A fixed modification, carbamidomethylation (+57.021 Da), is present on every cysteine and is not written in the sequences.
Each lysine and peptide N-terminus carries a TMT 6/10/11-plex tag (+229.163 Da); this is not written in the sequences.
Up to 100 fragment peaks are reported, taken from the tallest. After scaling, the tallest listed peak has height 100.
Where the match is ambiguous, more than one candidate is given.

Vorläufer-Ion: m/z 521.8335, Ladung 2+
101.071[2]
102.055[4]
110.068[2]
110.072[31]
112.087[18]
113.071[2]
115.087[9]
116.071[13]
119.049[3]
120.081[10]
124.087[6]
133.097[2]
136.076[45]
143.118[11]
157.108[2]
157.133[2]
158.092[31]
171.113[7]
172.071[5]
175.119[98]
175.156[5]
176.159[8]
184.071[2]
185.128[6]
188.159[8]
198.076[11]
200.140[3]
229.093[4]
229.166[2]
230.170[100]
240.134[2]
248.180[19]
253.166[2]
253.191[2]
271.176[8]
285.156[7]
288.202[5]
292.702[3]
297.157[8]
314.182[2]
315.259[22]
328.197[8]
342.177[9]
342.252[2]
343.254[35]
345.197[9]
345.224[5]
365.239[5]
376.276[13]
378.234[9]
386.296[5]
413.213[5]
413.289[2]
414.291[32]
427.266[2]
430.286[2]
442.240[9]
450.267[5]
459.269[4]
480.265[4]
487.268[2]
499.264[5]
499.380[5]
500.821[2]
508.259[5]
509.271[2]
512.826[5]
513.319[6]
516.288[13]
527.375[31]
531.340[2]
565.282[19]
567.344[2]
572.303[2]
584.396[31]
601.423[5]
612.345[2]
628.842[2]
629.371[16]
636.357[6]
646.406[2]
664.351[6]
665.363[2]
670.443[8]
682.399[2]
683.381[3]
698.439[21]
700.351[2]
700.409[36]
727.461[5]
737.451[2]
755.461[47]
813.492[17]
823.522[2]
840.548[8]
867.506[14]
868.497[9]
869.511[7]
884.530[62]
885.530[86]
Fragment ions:
- 230.17: whole tag
- 175.12: y1
- 755.46: b6
- 700.41: y7
- 343.25: b1
- 414.29: b2
- 158.09: y1-NH3
- 527.38: b3
- 584.40: b4
- 315.26: a1
- 698.44: b5
- 112.09: imm R-NH3
- 629.37: y6
- 516.29: y5
- 143.12: internal-LG-CO
- 442.24: y4-NH3
- 342.18: internal-LGNG
- 328.20: y3-NH3
- 271.18: y2-NH3
- 670.44: a5
- 171.11: internal-LG
- 285.16: internal-LGN
- 185.13: internal-AL
- 513.32: parent-NH3²⁺
- 288.20: y2
- 172.07: internal-GN
- 345.22: y3
- 499.26: y5-NH3
- 727.46: a6
- 386.30: a2
- 499.38: a3
- 512.83: parent-H2O²⁺
- 229.09: internal-GNG
- 459.27: y4
- 683.38: y7-NH3
- 612.35: y6-NH3
- 157.11: y1-H2O
- 157.13: internal-AL-CO
- 737.45: b6-H2O
Ranked matches:
#1 LALGNGLR 0.90
#2 LAIGNGIR 0.10
Mass alone cannot separate the I and L versions.
Modified residues: only the fixed ones; Theoretical neutral mass: 1041.6498 Da; Precursor mass error: +2.6 ppm; Intensity explained: 56%; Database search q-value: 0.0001; Neutral mass: 1041.652 Da

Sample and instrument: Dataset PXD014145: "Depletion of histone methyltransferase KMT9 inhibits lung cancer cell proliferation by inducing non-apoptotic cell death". Sample from Homo sapiens. Recorded for this sample: strain: A549; material: cells; time: 3 days after transfection; medium: DMEM with 10% fetal calf serum; mixed conditions: siControl and siKMT9alpha knock-down, 4 replicates each. Peptides were produced with trypsin as the protease. The instrument in this experiment was Q Exactive; ions were fragmented by HCD.